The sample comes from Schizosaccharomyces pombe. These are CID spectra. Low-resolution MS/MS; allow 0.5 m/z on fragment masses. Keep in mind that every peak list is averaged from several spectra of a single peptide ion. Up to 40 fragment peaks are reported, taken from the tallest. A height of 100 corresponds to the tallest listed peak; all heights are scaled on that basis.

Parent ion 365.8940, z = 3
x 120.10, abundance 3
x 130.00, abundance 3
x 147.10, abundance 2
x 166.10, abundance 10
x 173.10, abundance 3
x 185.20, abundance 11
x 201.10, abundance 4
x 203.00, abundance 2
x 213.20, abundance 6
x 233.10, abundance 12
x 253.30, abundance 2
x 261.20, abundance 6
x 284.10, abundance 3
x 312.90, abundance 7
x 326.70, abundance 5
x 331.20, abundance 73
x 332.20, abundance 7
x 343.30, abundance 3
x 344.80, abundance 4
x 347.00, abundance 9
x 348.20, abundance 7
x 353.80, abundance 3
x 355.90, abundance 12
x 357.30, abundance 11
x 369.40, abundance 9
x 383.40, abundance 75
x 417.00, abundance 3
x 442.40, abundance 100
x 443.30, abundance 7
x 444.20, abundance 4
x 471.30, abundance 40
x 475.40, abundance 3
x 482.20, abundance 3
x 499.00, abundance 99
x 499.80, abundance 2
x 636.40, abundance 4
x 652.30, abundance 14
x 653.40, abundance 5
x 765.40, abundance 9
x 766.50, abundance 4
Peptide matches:
1. VLRPWLPSK: almost certain
Mods: none | Elemental formula: C53H86N14O11 | Calculated mass: 1094.6600 Da | Cleavages seen: 6 of 8 | Stretches of unproven order: P4-W5, P7-S8
Labelled peaks:
442.40 y7++
499.00 y8++
383.40 b6++
331.20 y3
652.30 b5
185.20 a2 or b3++
166.10 y3++
369.40 b3
765.40 b6
213.20 b2
653.40 b5 iso1
326.70 b5++
766.50 b6 iso1
475.40 b8++
147.10 y1